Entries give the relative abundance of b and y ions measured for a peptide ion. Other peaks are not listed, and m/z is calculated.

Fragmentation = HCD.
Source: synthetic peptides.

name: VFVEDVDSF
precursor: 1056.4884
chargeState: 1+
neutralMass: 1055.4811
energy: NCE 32
MZ: [166.086, 247.144, 253.118, 346.213, 368.145, 475.255, 590.282, 689.350, 891.409]
intensity: [41, 999, 62, 207, 21, 69, 199, 14, 8]
assignment: ["y1", "b2", "y2", "b3", "y3", "b4", "b5", "b6", "b8"]

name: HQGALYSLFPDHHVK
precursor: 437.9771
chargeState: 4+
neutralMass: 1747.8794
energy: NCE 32
MZ: [147.113, 246.181, 266.125, 323.146, 366.693, 383.240, 394.183, 440.227, 496.769, 507.267, 520.299, 540.285, 635.326, 670.331, 678.359, 732.379, 879.447]
intensity: [536, 116, 367, 300, 584, 219, 999, 317, 58, 833, 259, 70, 174, 111, 45, 828, 216]
assignment: ["y1", "y2", "b2", "b3", "y6++", "y3", "b4", "y7++", "y8++", "b5", "y4", "y9++", "y5", "b6", "y11++", "y6", "y7"]

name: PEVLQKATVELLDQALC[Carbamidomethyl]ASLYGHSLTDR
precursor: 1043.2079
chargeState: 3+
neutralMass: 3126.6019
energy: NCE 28
MZ: [175.119, 227.103, 326.171, 391.194, 439.255, 548.306, 567.314, 591.310, 718.903, 728.369, 782.933, 785.390, 818.451, 867.493, 948.453, 1061.537, 1081.531, 1148.569, 1181.589, 1217.108, 1219.607, 1281.155, 1312.673, 1379.637, 1401.726, 1492.721]
intensity: [999, 483, 549, 165, 227, 151, 215, 368, 341, 206, 194, 404, 199, 405, 540, 292, 226, 472, 220, 975, 323, 186, 258, 576, 296, 390]
assignment: ["y1", "b2", "b3", "y3", "b4", "b10++", "b5", "y5", "b13++", "y6", "b14++", "y7", "b15++", "b8", "y8", "y9", "y19++", "y10", "y21++", "y22++", "y11", "y23++", "b24++", "y12", "y25++", "y13"]

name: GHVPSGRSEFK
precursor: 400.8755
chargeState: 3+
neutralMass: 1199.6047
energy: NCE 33
MZ: [147.113, 195.088, 294.156, 294.181, 454.235, 503.769, 510.256, 723.378, 778.395, 810.410, 907.463]
intensity: [196, 999, 180, 96, 575, 76, 30, 49, 47, 200, 81]
assignment: ["y1", "b2", "b3", "y2", "y8++", "y9++", "y4", "y6", "b8", "y7", "y8"]

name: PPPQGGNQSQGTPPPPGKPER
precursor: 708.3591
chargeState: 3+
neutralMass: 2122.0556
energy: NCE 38
MZ: [175.119, 195.113, 342.195, 390.722, 401.214, 420.224, 439.248, 477.246, 487.775, 529.309, 534.267, 586.331, 648.310, 683.383, 776.369, 780.436, 863.401, 877.489, 964.982, 974.542, 991.459, 1048.481, 1075.589, 1149.528]
intensity: [108, 198, 266, 719, 125, 174, 661, 44, 596, 24, 60, 85, 101, 478, 168, 811, 111, 826, 19, 999, 75, 49, 36, 98]
assignment: ["y1", "b2", "y6++", "y7++", "y3", "b4", "y8++", "b5", "y9++", "y4", "b6", "y5", "b7", "y6", "b8", "y7", "b9", "y8", "y19++", "y9", "b10", "b11", "y10", "b12"]

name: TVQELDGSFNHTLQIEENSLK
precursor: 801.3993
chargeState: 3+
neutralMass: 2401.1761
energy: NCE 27
MZ: [147.113, 201.123, 260.197, 329.182, 347.229, 458.225, 461.272, 571.309, 590.314, 713.370, 719.357, 786.904, 830.420, 832.441, 858.931, 916.445, 960.500, 972.987, 1028.484, 1037.508, 1073.584, 1101.537, 1174.631, 1311.690]
intensity: [196, 765, 93, 403, 71, 320, 98, 86, 121, 160, 228, 158, 156, 170, 757, 999, 202, 856, 195, 857, 179, 963, 142, 107]
assignment: ["y1", "b2", "y2", "b3", "y3", "b4", "y4", "b5", "y5", "y12++", "y6", "y13++", "y14++", "y7", "y15++", "y16++", "y8", "y17++", "b18++", "y18++", "y9", "y19++", "y10", "y11"]

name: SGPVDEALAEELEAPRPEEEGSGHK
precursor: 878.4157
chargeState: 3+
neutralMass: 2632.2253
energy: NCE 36
MZ: [145.061, 147.113, 242.114, 284.172, 341.182, 428.225, 456.209, 485.247, 585.251, 611.794, 614.289, 647.313, 656.289, 711.834, 743.332, 768.376, 769.373, 832.897, 832.910, 897.419, 932.937, 969.427, 989.479, 1010.479, 1024.998, 1089.519, 1125.528, 1147.027, 1147.033, 1196.567, 1222.581, 1293.618, 1422.661, 1535.745, 1664.787, 1793.830, 1864.867]
intensity: [69, 223, 999, 460, 326, 205, 182, 356, 119, 174, 179, 483, 123, 152, 79, 333, 108, 293, 293, 391, 994, 243, 744, 65, 437, 279, 95, 523, 523, 166, 514, 401, 396, 200, 115, 168, 122]
assignment: ["b2", "y1", "b3", "y2", "b4", "y4", "b5", "y5", "b6", "y11++", "y6", "y12++", "b7", "y13++", "y7", "y14++", "b8", "y15++", "b16++", "y16++", "y17++", "y9", "y18++", "b19++", "y19++", "y20++", "y10", "b22++", "y21++", "y22++", "y11", "y12", "y13", "y14", "y15", "y16", "y17"]

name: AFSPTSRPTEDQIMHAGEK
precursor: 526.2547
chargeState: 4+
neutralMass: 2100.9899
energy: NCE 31
MZ: [147.113, 219.113, 271.140, 306.145, 333.177, 336.660, 393.202, 404.214, 457.232, 504.245, 514.745, 533.591, 541.273, 567.274, 599.625, 628.635, 672.313, 678.317, 785.397, 799.883, 850.407, 885.417, 898.933, 913.456, 1028.483]
intensity: [155, 509, 81, 128, 102, 66, 21, 191, 15, 22, 58, 45, 324, 210, 999, 620, 492, 57, 174, 263, 558, 18, 141, 40, 19]
assignment: ["y1", "b2", "y5++", "b3", "y3", "y6++", "y7++", "y4", "y8++", "b5", "y9++", "y14+++", "y5", "y15+++", "y16+++", "y17+++", "y6", "y12++", "y7", "y14++", "y15++", "b16++", "y16++", "y8", "y9"]

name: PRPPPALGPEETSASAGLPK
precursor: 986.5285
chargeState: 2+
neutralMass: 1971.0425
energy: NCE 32
MZ: [147.113, 244.166, 254.161, 357.250, 414.271, 485.308, 572.340, 616.357, 700.862, 729.441, 744.378, 779.897, 808.407, 859.952, 864.949, 960.500, 1012.557, 1141.600, 1400.717, 1558.786, 1615.807, 1718.896, 1728.891]
intensity: [87, 999, 470, 22, 74, 40, 28, 28, 32, 29, 76, 80, 333, 116, 324, 28, 23, 36, 35, 26, 27, 42, 121]
assignment: ["y1", "y2", "b2", "y3", "y4", "y5", "y6", "b6", "b14++", "b7", "b15++", "b16++", "b17++", "y18++", "b18++", "y10", "b10", "b11", "b14", "b16", "b17", "y18", "b18"]

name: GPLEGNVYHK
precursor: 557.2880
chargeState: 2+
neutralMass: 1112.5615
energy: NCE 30
MZ: [147.113, 155.081, 268.166, 284.172, 397.208, 447.235, 480.251, 528.777, 546.303, 660.346, 717.368, 830.404, 846.410, 959.495, 967.463]
intensity: [433, 999, 382, 257, 196, 195, 78, 350, 81, 143, 909, 87, 834, 456, 85]
assignment: ["y1", "b2", "b3", "y2", "b4", "y3", "y8++", "y9++", "y4", "y5", "y6", "b8", "y7", "y8", "b9"]

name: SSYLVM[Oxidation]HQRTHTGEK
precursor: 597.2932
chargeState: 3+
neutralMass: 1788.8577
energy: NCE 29
MZ: [147.113, 175.071, 333.177, 338.135, 434.225, 451.219, 478.749, 547.279, 620.796, 670.330, 726.872, 729.351, 808.404, 822.383, 851.920]
intensity: [131, 246, 45, 195, 82, 77, 83, 151, 353, 999, 981, 30, 999, 115, 135]
assignment: ["y1", "b2", "y3", "b3", "y4", "b4", "y8++", "y9++", "y10++", "y11++", "y12++", "b12++", "y13++", "b14++", "y14++"]

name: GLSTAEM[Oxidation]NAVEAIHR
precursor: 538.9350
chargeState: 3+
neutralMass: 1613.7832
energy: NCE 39
MZ: [156.593, 171.113, 175.119, 258.145, 312.178, 425.262, 496.299, 528.766, 625.342, 724.410, 795.447, 909.490, 1056.526]
intensity: [16, 355, 485, 64, 316, 192, 549, 24, 999, 788, 347, 398, 50]
assignment: ["y2++", "b2", "y1", "b3", "y2", "y3", "y4", "y9++", "y5", "y6", "y7", "y8", "y9"]